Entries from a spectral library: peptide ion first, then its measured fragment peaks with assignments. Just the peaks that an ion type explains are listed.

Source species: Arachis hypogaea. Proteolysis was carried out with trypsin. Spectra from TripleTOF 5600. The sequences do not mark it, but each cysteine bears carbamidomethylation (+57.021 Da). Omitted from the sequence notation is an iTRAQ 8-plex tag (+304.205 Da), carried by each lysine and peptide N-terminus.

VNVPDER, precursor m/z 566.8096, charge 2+
```text
175.120(28) <y1>
287.135(9) <y2-NH3>
304.162(100) <y2>
402.157(7) <y3-NH3>
404.280(18) <b1>
490.321(9) <a2>
499.213(7) <y4-NH3>
516.245(13) <y4>
518.319(15) <b2>
589.396(13) <a3>
615.313(7) <y5>
729.352(22) <y6>
829.463(21) <b5>
958.508(8) <b6>
```
Probability correct: 0.95

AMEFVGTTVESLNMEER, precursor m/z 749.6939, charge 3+
```text
158.094(9) <y1-NH3>
173.127(15) <int(TV-CO)>
175.119(34) <y1>
201.122(10) <int(TV)>
304.162(21) <y2>
376.246(37) <b1>
507.284(33) <b2>
608.339(11) <a3>
636.328(100) <b3>
678.289(22) <y5>
783.398(85) <b4>
791.364(12) <y6>
878.402(37) <y7>
882.460(31) <b5>
939.494(10) <b6>
1007.449(47) <y8>
1106.502(13) <y9>
```
Probability correct: 0.99

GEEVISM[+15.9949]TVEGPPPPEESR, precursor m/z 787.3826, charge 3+
```text
175.121(13) <y1>
262.151(27) <y2>
356.143(12) <int(PEE)>
362.233(25) <b1>
391.188(15) <y3>
592.330(19) <a3>
600.258(12) <y5-NH3>
620.309(93) <b3>
697.309(15) <y6-NH3>
714.339(64) <y6>
719.374(100) <b4>
804.470(21) <a5>
811.399(20) <y7>
832.464(46) <b5>
908.447(56) <y8>
919.500(33) <b6>
965.459(41) <y9>
1094.516(46) <y10>
1149.573(20) <b8-H2O>
```
Probability correct: 0.99

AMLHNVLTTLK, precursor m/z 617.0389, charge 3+
```text
110.072(100) <imm(H)>
305.212(22) <intact tag>
376.250(76) <b1>
451.313(63) <y1>
479.293(14) <a2>
507.289(74) <b2>
564.404(13) <y2>
592.384(8) <a3>
620.380(78) <b3>
665.438(9) <y3>
757.434(38) <b4>
766.495(11) <y4>
871.470(75) <b5>
942.541(12) <a6>
970.535(18) <b6>
```
Probability correct: 0.99